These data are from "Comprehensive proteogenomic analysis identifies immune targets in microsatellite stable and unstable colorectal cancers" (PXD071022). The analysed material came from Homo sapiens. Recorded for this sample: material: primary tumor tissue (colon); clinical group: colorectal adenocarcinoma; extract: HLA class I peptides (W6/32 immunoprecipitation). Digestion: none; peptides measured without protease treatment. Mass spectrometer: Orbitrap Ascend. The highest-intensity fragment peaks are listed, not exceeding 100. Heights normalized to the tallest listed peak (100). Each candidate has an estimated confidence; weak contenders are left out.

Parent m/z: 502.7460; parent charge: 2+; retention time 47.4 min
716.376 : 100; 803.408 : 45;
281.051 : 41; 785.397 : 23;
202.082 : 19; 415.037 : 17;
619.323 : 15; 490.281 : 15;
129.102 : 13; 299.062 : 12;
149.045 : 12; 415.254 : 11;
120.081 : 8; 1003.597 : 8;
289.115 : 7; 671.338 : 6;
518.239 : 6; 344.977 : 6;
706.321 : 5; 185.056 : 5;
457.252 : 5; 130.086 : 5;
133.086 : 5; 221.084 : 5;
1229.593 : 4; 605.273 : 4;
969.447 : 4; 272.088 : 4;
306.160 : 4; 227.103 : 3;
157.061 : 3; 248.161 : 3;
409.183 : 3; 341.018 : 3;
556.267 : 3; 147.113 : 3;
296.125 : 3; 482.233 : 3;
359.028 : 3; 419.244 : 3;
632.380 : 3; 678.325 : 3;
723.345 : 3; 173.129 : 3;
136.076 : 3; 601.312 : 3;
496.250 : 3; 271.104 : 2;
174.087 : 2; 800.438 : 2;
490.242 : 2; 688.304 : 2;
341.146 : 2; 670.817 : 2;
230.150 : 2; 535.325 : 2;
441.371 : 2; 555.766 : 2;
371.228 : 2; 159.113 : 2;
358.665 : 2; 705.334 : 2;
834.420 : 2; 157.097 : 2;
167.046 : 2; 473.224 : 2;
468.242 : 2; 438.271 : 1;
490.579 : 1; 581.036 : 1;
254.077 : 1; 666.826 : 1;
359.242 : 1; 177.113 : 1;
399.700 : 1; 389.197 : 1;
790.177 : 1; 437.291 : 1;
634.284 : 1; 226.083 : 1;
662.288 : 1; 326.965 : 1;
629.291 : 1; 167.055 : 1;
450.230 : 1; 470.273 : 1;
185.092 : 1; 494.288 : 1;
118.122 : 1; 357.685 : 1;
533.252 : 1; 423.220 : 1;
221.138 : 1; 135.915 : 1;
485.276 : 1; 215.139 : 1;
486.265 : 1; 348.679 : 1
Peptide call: SNSPEALRM
Assignment confidence: very strong
Not ruled out: none close
Mods: none
Formula: C40H69N13O15S
Calculated mass: 1003.4757 Da
Precursor mass error: +1.8 ppm
Source protein: Very long chain fatty acid elongase 1 (ELOVL1, Q9BW60)
Protein positions: 99-107
Explained peaks: 157.097 internal SP-CO; 174.087 a2; 185.056 b2-NH3; 185.092 internal SP; 202.082 b2; 227.103 internal PE; 271.104 b3-H2O; 272.088 b3-NH3; 289.115 b3; 306.160 y2; 419.244 y3; 470.273 internal EALR; 490.281 y4; 601.312 y5-H2O; 619.323 y5; 716.376 y6; 785.397 y7-H2O; 803.408 y7
Probable co-eluting peptide: RTMESTKEFFTK (3+, m/z 502.25): 147.113 y1; 248.161 y2; 389.197 b3; 518.239 b4; 605.273 b5; 671.338 y5; 706.321 b6; 834.420 b7